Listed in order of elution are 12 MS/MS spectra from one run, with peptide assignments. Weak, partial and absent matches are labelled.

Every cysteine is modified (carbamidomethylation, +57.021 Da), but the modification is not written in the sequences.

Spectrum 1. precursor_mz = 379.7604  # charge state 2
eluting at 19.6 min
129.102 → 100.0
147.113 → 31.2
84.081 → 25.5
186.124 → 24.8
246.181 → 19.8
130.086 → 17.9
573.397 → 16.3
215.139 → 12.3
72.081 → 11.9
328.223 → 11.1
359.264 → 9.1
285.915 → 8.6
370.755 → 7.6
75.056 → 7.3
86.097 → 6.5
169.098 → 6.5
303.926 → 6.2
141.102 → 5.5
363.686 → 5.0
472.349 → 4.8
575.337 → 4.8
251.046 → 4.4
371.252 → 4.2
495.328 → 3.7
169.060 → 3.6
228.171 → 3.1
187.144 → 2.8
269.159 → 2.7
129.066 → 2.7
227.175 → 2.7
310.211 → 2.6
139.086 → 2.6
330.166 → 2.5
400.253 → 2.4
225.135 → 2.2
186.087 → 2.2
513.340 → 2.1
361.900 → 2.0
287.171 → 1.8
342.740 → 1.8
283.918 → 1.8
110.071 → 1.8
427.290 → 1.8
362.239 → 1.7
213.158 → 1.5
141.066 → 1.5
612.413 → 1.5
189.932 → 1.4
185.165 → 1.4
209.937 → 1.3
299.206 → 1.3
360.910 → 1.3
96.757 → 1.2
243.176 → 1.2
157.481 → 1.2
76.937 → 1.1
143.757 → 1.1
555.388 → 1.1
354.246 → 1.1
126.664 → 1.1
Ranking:
1) GKTLIVK (0.99)
Peaks accounted for:
129.10: y1-18
147.11: y1
84.08: K-17 immonium
186.12: b2
246.18: y2
130.09: y1-17
573.40: y5
215.14: internal TL
72.08: V immonium
328.22: internal TLI
359.26: y3
370.76: precursor-18(2+)
86.10: L/I immonium
169.10: b2-17
472.35: y4
495.33: b5-18
228.17: y2-18
187.14: internal TL-28
269.16: b3-18
227.18: internal LI
310.21: internal TLI-18
400.25: b4
513.34: b5
287.17: b3
342.74: y6-17(2+)
427.29: internal TLIV
213.16: internal IV
612.41: b6
185.17: internal IV-28
555.39: y5-18

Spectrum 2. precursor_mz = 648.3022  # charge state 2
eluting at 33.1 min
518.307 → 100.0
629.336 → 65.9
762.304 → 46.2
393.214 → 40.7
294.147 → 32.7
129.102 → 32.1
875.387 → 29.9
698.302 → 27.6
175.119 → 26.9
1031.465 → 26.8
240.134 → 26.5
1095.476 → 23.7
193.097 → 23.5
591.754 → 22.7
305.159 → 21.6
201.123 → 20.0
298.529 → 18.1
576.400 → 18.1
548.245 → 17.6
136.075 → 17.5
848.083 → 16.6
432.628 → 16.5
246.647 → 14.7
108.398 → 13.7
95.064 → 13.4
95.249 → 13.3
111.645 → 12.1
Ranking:
1) LSGYLSEHDM(ox)K (0.99)
Peaks accounted for:
762.30: y6
294.15: y2
129.10: y1-18
875.39: y7
240.13: b3-18
1095.48: y9
591.75: y10(2+)
201.12: b2
548.25: y9(2+)
136.08: Y immonium

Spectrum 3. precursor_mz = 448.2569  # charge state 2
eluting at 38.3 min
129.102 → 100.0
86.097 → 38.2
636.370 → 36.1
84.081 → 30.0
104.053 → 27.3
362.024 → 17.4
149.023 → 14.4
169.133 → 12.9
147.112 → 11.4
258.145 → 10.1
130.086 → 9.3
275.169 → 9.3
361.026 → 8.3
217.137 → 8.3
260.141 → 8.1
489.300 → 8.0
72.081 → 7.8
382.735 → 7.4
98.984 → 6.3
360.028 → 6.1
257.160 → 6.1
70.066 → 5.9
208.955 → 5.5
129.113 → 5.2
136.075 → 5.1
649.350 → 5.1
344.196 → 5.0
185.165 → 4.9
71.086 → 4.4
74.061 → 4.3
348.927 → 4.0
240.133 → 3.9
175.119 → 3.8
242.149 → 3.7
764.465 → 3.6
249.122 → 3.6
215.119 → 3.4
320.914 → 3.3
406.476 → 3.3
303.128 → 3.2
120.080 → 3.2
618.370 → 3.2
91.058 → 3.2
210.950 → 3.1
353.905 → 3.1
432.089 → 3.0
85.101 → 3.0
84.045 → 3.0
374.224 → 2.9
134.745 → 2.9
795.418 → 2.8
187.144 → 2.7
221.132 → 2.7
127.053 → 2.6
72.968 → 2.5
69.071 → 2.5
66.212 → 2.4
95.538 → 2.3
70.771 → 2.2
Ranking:
1) MKFTIQK (0.99)
Peaks accounted for:
129.10: y1-18
86.10: L/I immonium
636.37: y5
84.08: K-17 immonium
104.05: M immonium
147.11: y1
258.15: y2-17
130.09: y1-17
275.17: y2
260.14: b2
489.30: y4
382.74: y6(2+)
257.16: y2-18
74.06: T immonium
764.47: y6
120.08: F immonium
84.05: Q-17 immonium
374.22: y6-17(2+)

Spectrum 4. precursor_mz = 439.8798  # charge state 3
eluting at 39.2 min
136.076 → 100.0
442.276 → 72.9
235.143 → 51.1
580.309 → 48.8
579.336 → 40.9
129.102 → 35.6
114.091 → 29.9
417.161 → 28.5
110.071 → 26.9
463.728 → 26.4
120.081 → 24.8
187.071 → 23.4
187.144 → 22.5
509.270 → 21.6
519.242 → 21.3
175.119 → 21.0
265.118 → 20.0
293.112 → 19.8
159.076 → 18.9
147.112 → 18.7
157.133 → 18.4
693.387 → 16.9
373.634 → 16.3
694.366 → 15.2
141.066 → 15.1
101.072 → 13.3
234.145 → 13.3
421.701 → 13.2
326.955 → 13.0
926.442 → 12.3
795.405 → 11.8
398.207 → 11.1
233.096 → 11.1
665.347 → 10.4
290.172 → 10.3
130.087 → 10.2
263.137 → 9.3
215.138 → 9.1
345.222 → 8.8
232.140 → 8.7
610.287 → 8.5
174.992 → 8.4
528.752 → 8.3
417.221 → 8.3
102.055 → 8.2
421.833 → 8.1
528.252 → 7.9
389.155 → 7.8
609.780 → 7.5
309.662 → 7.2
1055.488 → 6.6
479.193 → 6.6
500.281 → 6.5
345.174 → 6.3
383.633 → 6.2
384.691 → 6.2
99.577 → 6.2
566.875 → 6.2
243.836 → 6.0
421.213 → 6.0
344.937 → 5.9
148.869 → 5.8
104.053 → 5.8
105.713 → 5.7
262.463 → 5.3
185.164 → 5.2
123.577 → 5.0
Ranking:
1) VYEMTDHPVAR (0.99)
Peaks accounted for:
136.08: Y immonium
442.28: y4
235.14: a2
579.34: y5
110.07: H immonium
463.73: y8(2+)
519.24: y9-18(2+)
175.12: y1
265.12: internal YE-28
293.11: internal YE
694.37: y6
926.44: y8
795.41: y7
398.21: y7(2+)
233.10: internal MT
290.17: y5(2+)
263.14: b2
345.22: y3
610.29: y10(2+) M+1
528.75: y9(2+) M+1
102.06: E immonium
528.25: y9(2+)
609.78: y10(2+)
1055.49: y9
104.05: M immonium

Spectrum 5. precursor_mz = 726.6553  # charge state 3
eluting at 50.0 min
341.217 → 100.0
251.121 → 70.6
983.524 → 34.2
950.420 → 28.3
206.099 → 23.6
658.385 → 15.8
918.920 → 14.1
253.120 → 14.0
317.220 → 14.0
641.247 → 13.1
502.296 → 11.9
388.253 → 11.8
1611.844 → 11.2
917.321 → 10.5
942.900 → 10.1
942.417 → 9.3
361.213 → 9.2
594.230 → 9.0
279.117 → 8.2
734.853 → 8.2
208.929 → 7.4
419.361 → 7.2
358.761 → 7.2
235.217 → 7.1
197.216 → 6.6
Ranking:
1) MFGQSCHAM(ox)EPNNGVNAGIK (0.90)
Peaks accounted for:
251.12: a2
983.52: y10
950.42: y18(2+)
658.39: y7
317.22: y3
502.30: y5
388.25: y4
279.12: b2

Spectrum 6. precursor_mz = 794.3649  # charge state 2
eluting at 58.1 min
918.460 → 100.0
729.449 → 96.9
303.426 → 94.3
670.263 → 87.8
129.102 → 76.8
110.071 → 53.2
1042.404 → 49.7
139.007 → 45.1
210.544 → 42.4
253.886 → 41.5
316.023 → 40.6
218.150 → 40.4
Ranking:
1) MDTNHAWDANTLAK (0.60)
Peaks accounted for:
918.46: y8
670.26: b6
129.10: y1-18
110.07: H immonium
1042.40: b9
218.15: y2

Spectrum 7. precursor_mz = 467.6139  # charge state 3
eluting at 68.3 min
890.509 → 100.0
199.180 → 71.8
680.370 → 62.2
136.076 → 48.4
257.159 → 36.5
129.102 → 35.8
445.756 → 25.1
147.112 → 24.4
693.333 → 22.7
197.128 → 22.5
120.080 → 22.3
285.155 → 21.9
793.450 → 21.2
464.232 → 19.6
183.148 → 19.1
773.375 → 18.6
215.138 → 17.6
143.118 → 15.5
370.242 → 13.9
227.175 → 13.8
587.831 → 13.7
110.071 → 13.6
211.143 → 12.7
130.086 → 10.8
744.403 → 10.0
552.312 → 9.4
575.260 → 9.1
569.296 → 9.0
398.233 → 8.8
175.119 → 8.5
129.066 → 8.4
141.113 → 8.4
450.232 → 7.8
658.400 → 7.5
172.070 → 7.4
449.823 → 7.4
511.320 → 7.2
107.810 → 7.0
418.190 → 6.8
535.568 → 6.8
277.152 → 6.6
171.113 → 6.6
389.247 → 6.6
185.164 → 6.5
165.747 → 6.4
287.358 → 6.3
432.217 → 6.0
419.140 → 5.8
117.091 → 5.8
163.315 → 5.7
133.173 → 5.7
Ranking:
1) IIGGGLPIGAYGGKK (0.99)
Peaks accounted for:
890.51: y9
199.18: a2
680.37: y7
136.08: Y immonium
129.10: y1-18
445.76: y9(2+)
147.11: y1
285.16: internal IGGG
793.45: y8
183.15: internal LP-28
143.12: internal IG-28
370.24: a5
227.18: b2
587.83: y13(2+)
211.14: internal LP
130.09: y1-17
552.31: y5
398.23: b5
129.07: internal GA
172.07: internal GGG
511.32: b6
171.11: internal IG
389.25: y4

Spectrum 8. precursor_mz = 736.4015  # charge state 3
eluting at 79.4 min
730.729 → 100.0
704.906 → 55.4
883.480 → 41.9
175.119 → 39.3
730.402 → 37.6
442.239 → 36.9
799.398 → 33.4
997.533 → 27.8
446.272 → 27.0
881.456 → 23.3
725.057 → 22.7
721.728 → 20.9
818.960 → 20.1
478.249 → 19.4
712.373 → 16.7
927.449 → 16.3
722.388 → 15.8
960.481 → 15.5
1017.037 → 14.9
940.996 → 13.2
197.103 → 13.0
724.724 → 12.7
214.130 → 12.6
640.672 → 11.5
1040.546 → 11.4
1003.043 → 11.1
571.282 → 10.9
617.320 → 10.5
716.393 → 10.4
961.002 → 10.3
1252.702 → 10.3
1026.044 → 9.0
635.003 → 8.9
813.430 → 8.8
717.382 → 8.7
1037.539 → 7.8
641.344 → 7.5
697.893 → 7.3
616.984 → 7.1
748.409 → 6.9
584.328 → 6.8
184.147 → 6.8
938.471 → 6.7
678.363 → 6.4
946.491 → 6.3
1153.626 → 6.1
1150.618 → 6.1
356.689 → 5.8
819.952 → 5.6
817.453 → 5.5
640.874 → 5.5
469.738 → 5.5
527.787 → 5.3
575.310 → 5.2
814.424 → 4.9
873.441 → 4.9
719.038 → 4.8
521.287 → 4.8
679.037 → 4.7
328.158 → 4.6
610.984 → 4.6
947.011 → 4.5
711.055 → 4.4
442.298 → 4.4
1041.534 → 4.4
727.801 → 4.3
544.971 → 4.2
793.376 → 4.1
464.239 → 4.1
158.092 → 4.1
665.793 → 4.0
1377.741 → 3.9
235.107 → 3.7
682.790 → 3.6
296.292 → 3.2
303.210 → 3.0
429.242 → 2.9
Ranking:
1) GRLDEIDRVLINTHESAIR (0.99)
Peaks accounted for:
730.73: precursor-17(3+)
704.91: y12(2+)
883.48: y15(2+)
175.12: y1
730.40: precursor-18(3+)
442.24: b4
799.40: b7
997.53: y17(2+)
446.27: y4
881.46: b15(2+)
818.96: y14(2+)
478.25: b8(2+)
712.37: y6
927.45: y8
1017.04: b18(2+)
941.00: y16(2+)
197.10: b2-17
214.13: b2
1040.55: y9
571.28: b5
1252.70: y11
813.43: y7
1037.54: b9-17
697.89: b12(2+)
748.41: b13(2+)
584.33: b10(2+)
938.47: b8-17
1153.63: y10
1150.62: b10-17
356.69: y6(2+)
640.87: b11(2+)
469.74: b8-17(2+)
527.79: b9(2+)
575.31: y5
464.24: y8(2+)
158.09: y1-17
1377.74: b12-17
429.24: y4-17

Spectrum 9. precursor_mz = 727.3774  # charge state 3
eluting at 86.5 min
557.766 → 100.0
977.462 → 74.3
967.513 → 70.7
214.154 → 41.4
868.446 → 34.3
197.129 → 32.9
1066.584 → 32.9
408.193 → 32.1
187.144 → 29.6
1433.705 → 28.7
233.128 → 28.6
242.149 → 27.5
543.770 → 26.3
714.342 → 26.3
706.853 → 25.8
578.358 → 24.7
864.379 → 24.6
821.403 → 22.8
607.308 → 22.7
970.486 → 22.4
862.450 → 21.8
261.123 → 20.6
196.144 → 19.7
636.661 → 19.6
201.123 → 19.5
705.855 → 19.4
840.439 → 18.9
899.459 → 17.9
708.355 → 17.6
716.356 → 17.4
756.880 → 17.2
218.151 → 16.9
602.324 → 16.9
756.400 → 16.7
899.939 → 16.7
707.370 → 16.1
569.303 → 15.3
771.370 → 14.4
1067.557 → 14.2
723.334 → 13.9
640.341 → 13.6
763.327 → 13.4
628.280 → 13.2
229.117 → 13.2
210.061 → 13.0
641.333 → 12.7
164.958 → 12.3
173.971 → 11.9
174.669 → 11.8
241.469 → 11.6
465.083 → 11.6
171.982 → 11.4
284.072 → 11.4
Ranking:
1) DGTGVRDYIHVVDLAEGHVK (0.90)
Peaks accounted for:
557.77: b10(2+)
977.46: b9
967.51: y9
868.45: y8
1066.58: y10
714.34: b13(2+)
864.38: b8
607.31: b11(2+)
602.32: y11(2+)
569.30: y5
640.34: y6

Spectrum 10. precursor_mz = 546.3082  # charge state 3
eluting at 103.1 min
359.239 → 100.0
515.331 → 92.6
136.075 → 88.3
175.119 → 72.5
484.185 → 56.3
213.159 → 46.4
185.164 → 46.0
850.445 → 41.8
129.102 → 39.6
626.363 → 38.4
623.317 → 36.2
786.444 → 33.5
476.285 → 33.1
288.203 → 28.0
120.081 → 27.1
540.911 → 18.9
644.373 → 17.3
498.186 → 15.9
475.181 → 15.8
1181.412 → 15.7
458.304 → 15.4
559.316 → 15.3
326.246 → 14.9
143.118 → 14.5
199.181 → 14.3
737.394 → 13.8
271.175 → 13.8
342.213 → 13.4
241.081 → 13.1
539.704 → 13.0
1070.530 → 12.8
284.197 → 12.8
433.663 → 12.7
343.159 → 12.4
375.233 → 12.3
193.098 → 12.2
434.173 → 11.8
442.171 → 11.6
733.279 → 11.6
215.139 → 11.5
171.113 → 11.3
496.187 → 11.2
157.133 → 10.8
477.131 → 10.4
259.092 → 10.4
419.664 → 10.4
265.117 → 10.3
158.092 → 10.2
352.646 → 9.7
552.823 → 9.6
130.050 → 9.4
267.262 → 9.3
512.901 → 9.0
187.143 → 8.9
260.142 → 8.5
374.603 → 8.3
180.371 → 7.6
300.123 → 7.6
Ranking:
1) IVILGAGYGGLM(ox)TVTR (0.99)
Peaks accounted for:
136.08: Y immonium
175.12: y1
213.16: b2
185.16: a2
850.45: y8
623.32: y5
786.44: y8-64
476.29: y4
559.32: y5-64
326.25: b3
1070.53: y10
284.20: internal ILG
375.23: y3
158.09: y1-17

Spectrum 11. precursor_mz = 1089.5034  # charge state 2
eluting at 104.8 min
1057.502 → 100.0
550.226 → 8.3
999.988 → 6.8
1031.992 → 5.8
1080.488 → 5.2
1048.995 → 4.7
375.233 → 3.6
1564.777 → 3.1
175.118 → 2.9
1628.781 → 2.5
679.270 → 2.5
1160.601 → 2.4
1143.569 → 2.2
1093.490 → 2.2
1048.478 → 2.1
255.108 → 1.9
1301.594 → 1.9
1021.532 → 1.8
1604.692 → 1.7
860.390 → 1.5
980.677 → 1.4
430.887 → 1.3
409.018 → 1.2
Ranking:
1) DRYDEVVSEM(ox)VTYAESLR (0.90)
Peaks accounted for:
1057.50: precursor-64(2+)
550.23: b4
999.99: y17-64(2+)
1031.99: y17(2+)
1080.49: precursor-18(2+)
375.23: y3
1564.78: y14-64
175.12: y1
1628.78: y14
679.27: b5
1093.49: b9
255.11: b2-17
1301.59: y11
1021.53: y9-64
860.39: b7-17

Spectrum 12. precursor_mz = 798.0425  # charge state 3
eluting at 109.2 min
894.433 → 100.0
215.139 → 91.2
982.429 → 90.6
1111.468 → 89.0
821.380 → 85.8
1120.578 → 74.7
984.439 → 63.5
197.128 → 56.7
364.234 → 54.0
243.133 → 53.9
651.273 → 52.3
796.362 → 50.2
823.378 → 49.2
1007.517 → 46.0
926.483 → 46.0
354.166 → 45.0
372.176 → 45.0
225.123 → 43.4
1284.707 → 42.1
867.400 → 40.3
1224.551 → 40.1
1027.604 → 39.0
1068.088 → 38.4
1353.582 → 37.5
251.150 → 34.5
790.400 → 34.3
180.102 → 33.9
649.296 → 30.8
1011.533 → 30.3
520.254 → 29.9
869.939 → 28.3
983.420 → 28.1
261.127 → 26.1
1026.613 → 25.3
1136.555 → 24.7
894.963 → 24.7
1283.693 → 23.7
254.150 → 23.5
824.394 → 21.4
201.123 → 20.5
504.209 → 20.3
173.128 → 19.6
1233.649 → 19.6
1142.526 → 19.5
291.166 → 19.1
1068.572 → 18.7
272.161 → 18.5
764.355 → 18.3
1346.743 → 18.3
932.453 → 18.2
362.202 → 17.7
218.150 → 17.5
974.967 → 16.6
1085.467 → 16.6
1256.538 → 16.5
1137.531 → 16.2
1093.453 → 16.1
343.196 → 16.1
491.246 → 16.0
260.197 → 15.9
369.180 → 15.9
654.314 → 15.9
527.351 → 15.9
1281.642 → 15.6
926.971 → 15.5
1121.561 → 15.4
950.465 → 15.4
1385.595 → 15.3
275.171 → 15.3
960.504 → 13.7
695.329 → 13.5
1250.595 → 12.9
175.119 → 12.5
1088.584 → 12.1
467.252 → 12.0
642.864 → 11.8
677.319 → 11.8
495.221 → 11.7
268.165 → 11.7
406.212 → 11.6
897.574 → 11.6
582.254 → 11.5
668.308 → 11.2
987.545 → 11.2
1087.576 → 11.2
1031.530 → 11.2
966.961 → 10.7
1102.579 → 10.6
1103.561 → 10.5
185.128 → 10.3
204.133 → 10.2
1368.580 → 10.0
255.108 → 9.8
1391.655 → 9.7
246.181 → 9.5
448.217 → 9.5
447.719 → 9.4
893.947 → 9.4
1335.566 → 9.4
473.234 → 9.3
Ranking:
1) DIEHSLQAIENGTYGICEASGK (0.99)
Peaks accounted for:
894.43: b8
821.38: y8
984.44: y9
651.27: y6
1007.52: b9
1136.56: b10
201.12: a2
1142.53: y11
291.17: y3
764.36: y7
362.20: y4
1256.54: y12
491.25: y5
654.31: b12(2+)
1385.60: y13
695.33: b6
1250.60: b11
677.32: b6-18
495.22: b4
582.25: b5
204.13: y2
1368.58: y13-17
1391.66: b13-17
448.22: b8(2+) M+1
447.72: b8(2+)
473.23: y5-18

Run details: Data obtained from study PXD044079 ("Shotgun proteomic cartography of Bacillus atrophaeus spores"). Derived from Bacillus atrophaeus ATCC 9372. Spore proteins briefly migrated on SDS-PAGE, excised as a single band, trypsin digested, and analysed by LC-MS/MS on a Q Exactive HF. Conditions of this sample: strain: ATCC 9372; material: spores; extract: SDS-PAGE single band, trypsin digest. Enzyme: trypsin. MS used: Q Exactive HF.